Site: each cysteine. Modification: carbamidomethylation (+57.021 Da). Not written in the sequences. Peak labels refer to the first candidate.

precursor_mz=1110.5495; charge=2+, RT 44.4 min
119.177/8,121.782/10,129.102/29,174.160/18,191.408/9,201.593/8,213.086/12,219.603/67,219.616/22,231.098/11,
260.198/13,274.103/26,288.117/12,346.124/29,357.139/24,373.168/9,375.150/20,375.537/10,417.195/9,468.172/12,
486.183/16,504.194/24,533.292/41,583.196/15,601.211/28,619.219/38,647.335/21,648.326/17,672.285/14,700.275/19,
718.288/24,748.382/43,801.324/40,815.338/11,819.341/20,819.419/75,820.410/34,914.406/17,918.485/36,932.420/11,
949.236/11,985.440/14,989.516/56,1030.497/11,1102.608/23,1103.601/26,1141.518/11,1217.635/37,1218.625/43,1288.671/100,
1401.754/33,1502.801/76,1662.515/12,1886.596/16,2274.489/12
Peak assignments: 1288.671 is y13, 1502.801 is y15, 819.419 is y8, 989.516 is y10, 748.382 is y7, 533.292 is y5, 801.324 is b8-H2O, 619.219 is b6, 1217.635 is y12, 918.485 is y9, 1401.754 is y14, 346.124 is int TED, 129.102 is y1-H2O, 601.211 is b6-H2O, 274.103 is b3, 357.139 is b4-H2O, 504.194 is b5, 718.288 is b7, 1102.608 is y11, 647.335 is y6, 819.341 is b8, 375.150 is b4, 700.275 is b7-H2O, 914.406 is b9-H2O, 486.183 is b5-H2O, 985.440 is b10-H2O, 260.198 is y2, 288.117 is int GET, 213.086 is int ET-H2O, 231.098 is int ET, 932.420 is b9
Matches:
1) SGETEDVTIADLAVATNSGQ[+0.9840]IK (95%)
Bond coverage: 16 of 21 | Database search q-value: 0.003 | Neutral mass: 2219.084 Da

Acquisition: Sample details: organism: Homo sapiens; material: ancient dental calculus. Digest: trypsin.